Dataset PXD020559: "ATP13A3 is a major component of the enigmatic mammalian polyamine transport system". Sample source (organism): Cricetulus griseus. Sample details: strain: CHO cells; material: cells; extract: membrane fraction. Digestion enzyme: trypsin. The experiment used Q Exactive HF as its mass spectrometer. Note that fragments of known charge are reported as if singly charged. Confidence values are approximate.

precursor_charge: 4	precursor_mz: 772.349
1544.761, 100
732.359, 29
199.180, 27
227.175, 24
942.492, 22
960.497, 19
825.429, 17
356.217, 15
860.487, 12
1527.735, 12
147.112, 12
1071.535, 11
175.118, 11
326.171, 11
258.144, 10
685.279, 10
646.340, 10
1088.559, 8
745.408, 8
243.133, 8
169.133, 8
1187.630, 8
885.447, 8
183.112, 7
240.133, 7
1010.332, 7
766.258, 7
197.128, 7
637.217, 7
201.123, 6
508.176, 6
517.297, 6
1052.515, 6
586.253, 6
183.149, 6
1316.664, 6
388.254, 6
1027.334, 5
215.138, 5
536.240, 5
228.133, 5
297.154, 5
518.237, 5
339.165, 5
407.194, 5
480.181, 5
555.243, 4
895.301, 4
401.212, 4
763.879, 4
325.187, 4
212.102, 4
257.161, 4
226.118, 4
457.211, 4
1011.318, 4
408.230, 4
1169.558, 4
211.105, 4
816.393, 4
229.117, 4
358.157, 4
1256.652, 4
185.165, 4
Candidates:
1) ESGDHEEEDKEMATLEGEKPLPVEMEK 60%
2) something else 40%
Fragment annotation:
1544.761, 100 ?
732.359, 29 y6
199.180, 27 ?
227.175, 24 ?
942.492, 22 y8
960.497, 19 ?
825.429, 17 ?
356.217, 15 ?
860.487, 12 ?
1527.735, 12 ?
147.112, 12 y1
1071.535, 11 ?
175.118, 11 ?
326.171, 11 internal PVE
258.144, 10 y2-H2O
685.279, 10 ?
646.340, 10 ?
1088.559, 8 ?
745.408, 8 ?
243.133, 8 ?
169.133, 8 ?
1187.630, 8 ?
885.447, 8 ?
183.112, 7 ?
240.133, 7 ?
1010.332, 7 b9-H2O
766.258, 7 b7-H2O
197.128, 7 ?
637.217, 7 b6-H2O
201.123, 6 ?
508.176, 6 b5-H2O
517.297, 6 ?
1052.515, 6 ?
586.253, 6 internal PVEME
183.149, 6 ?
1316.664, 6 ?
388.254, 6 ?
1027.334, 5 ?
215.138, 5 ?
536.240, 5 y4
228.133, 5 ?
297.154, 5 ?
518.237, 5 ?
339.165, 5 ?
407.194, 5 y3
480.181, 5 ?
555.243, 4 ?
895.301, 4 b8-H2O
401.212, 4 ?
763.879, 4 ?
325.187, 4 ?
212.102, 4 ?
257.161, 4 ?
226.118, 4 ?
457.211, 4 internal PVEM
1011.318, 4 ?
408.230, 4 ?
1169.558, 4 ?
211.105, 4 ?
816.393, 4 ?
229.117, 4 ?
358.157, 4 ?
1256.652, 4 y11
185.165, 4 ?